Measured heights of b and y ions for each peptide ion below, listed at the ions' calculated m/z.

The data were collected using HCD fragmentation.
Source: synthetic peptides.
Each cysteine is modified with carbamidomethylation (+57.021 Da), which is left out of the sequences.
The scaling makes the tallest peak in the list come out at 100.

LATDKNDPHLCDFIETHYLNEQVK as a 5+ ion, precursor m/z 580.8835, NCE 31
Peak: 147.113, Intensity: 33 "y(1)"; Peak: 185.128, Intensity: 38 "b(2)"; Peak: 246.181, Intensity: 20 "y(2)"; Peak: 252.145, Intensity: 1 "y(4)²⁺";
Peak: 286.176, Intensity: 4 "b(3)"; Peak: 344.182, Intensity: 1 "y(8)³⁺"; Peak: 374.240, Intensity: 8 "y(3)"; Peak: 379.688, Intensity: 2 "b(7)²⁺";
Peak: 401.203, Intensity: 4 "b(4)"; Peak: 428.214, Intensity: 1 "b(8)²⁺"; Peak: 447.240, Intensity: 1 "y(7)²⁺"; Peak: 458.574, Intensity: 2 "y(11)³⁺";
Peak: 460.879, Intensity: 4 "b(12)³⁺"; Peak: 496.743, Intensity: 11 "b(9)²⁺"; Peak: 503.282, Intensity: 8 "y(4)"; Peak: 515.769, Intensity: 50 "y(8)²⁺";
Peak: 529.298, Intensity: 4 "b(5)"; Peak: 553.285, Intensity: 6 "b(10)²⁺"; Peak: 566.293, Intensity: 40 "y(9)²⁺"; Peak: 617.325, Intensity: 29 "y(5)";
Peak: 630.815, Intensity: 54 "y(10)²⁺"; Peak: 633.301, Intensity: 7 "b(11)²⁺"; Peak: 643.341, Intensity: 4 "b(6)"; Peak: 682.663, Intensity: 26 "y(16)³⁺";
Peak: 687.357, Intensity: 39 "y(11)²⁺"; Peak: 690.814, Intensity: 69 "b(12)²⁺"; Peak: 715.014, Intensity: 100 "y(17)³⁺"; Peak: 730.409, Intensity: 46 "y(6)";
Peak: 753.356, Intensity: 2 "y(18)³⁺"; Peak: 758.368, Intensity: 64 "b(7)"; Peak: 760.891, Intensity: 10 "y(12)²⁺"; Peak: 764.348, Intensity: 25 "b(13)²⁺";
Peak: 791.371, Intensity: 2 "y(19)³⁺"; Peak: 818.404, Intensity: 7 "y(13)²⁺"; Peak: 820.891, Intensity: 7 "b(14)²⁺"; Peak: 834.069, Intensity: 2 "y(20)³⁺";
Peak: 855.421, Intensity: 2 "b(8)"; Peak: 885.412, Intensity: 10 "b(15)²⁺"; Peak: 893.473, Intensity: 54 "y(7)"; Peak: 898.420, Intensity: 13 "y(14)²⁺";
Peak: 935.936, Intensity: 2 "b(16)²⁺"; Peak: 954.962, Intensity: 19 "y(15)²⁺"; Peak: 992.480, Intensity: 4 "b(9)"; Peak: 1023.491, Intensity: 2 "y(16)²⁺";
Peak: 1030.532, Intensity: 11 "y(8)"; Peak: 1072.017, Intensity: 1 "y(17)²⁺"; Peak: 1105.564, Intensity: 2 "b(10)"; Peak: 1129.531, Intensity: 1 "y(18)²⁺";
Peak: 1131.579, Intensity: 7 "y(9)"; Peak: 1260.622, Intensity: 5 "y(10)"

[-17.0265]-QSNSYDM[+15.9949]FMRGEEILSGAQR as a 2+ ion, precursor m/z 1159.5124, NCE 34
Peak: 175.119, Intensity: 100 "y(1)"; Peak: 303.178, Intensity: 15 "y(2)"; Peak: 313.114, Intensity: 13 "b(3)"; Peak: 374.215, Intensity: 9 "y(3)";
Peak: 400.146, Intensity: 52 "b(4)"; Peak: 431.236, Intensity: 31 "y(4)"; Peak: 518.268, Intensity: 42 "y(5)"; Peak: 563.210, Intensity: 15 "b(5)";
Peak: 608.326, Intensity: 33 "y(11)²⁺"; Peak: 631.352, Intensity: 30 "y(6)"; Peak: 678.237, Intensity: 46 "b(6)"; Peak: 744.436, Intensity: 44 "y(7)";
Peak: 820.898, Intensity: 66 "y(14)²⁺"; Peak: 873.479, Intensity: 31 "y(8)"; Peak: 878.411, Intensity: 8 "y(15)²⁺"; Peak: 1002.521, Intensity: 15 "y(9)";
Peak: 1059.543, Intensity: 71 "y(10)"

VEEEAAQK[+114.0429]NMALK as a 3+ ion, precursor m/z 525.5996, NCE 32
Peak: 147.113, Intensity: 81 "y(1)"; Peak: 229.118, Intensity: 100 "b(2)"; Peak: 260.197, Intensity: 53 "y(2)"; Peak: 331.234, Intensity: 35 "y(3)";
Peak: 358.161, Intensity: 20 "b(3)"; Peak: 462.274, Intensity: 22 "y(4)"; Peak: 509.279, Intensity: 29 "y(8)²⁺"; Peak: 544.798, Intensity: 26 "y(9)²⁺";
Peak: 576.317, Intensity: 83 "y(5)"; Peak: 609.319, Intensity: 14 "y(10)²⁺"; Peak: 673.840, Intensity: 19 "y(11)²⁺"; Peak: 738.362, Intensity: 24 "y(12)²⁺";
Peak: 818.455, Intensity: 92 "y(6)"; Peak: 946.514, Intensity: 47 "y(7)"; Peak: 1017.551, Intensity: 66 "y(8)"; Peak: 1088.588, Intensity: 37 "y(9)";
Peak: 1217.631, Intensity: 10 "y(10)"